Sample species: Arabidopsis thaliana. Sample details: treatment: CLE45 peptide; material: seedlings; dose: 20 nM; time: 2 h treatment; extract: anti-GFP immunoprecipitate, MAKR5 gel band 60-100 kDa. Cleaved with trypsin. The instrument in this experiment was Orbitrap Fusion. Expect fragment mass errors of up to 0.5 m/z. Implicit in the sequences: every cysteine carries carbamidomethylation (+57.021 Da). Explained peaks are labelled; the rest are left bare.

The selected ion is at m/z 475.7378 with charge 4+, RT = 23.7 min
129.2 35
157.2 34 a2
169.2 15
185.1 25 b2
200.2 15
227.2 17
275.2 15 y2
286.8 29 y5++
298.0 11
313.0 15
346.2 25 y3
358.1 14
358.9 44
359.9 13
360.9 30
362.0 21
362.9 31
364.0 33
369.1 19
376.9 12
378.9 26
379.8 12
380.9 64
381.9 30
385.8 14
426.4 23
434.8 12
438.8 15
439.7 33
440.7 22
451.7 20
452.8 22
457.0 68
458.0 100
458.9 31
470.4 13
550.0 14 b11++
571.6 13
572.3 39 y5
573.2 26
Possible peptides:
1. SPVAEKQGGEDETPEAKK [0.90]
Modified residues: none; Formula: C79H130N22O32; Explained intensity: 17%; Cleavages seen: 5 of 17; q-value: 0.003